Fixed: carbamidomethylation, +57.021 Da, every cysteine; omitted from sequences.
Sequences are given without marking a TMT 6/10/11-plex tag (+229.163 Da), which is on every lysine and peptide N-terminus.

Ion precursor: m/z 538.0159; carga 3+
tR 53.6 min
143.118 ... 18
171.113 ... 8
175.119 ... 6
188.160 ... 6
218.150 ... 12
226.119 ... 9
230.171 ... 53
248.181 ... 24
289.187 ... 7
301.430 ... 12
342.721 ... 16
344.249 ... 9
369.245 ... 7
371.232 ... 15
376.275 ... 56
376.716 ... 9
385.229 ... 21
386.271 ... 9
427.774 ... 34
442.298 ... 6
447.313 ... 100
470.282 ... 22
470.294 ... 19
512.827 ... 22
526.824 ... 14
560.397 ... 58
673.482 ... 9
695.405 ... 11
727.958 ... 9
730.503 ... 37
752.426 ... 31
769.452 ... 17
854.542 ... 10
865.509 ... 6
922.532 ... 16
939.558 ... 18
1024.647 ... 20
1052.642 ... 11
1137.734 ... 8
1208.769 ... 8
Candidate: RTPQGIGLLAK
Estimated confidence: 99%
Alternative assignments: none
Modified residues: only the fixed ones; Chemical formula: C67[13C]8H132N18[15N]2O18; Calculated mass: 1611.0238 Da; Mass error: +1.3 ppm; Share of listed intensity explained: 74%; Bonds covered: 7 of 10; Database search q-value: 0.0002; From protein: Potassium voltage-gated channel subfamily KQT member 3 (Kcnq3, Q8K3F6); Residues: 81-91; Organism: Mus musculus
Peak identities: {"y1+": 376.28, "y2+": 447.31, "y3+": 560.40, "y4+": 673.48, "y5+": 730.50, "b1+": 386.27, "b5+": 769.45, "b5++": 385.23, "b7+": 939.56, "b7++": 470.28, "b8+": 1052.64, "b8++": 526.82, "y7-NH3++": 442.30, "b2-NH3+": 470.29, "b4-NH3+": 695.41, "b5-NH3+": 752.43, "b5-NH3++": 376.72, "b6-NH3+": 865.51, "b7-NH3+": 922.53, "a8+": 1024.65, "int. GI-CO": 143.12, "int. GI": 171.11, "int. PQ": 226.12, "cleaved tag": 230.17}

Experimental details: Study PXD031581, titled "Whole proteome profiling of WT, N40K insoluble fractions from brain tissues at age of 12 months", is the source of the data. The specimen is from Mus musculus. Insoluble proteome of hippocampus from 12-month-old wild-type and N40K transgenic mice (splicing-related Alzheimer's disease model) was profiled to find protein changes in insoluble fractions. Samples were TMT-multiplexed and fractionated by basic pH reverse-phase chromatography before LC-MS/MS. Experimental condition: run type: fraction series; material: hippocampus; time: 12 months of age; extract: RIPA-insoluble fraction (8 M urea, 2% SDS); tmt mix: wild type and N40K transgenic; fraction: 28. enzyme=trypsin. Instrument = Q Exactive HF; fragmentation = HCD.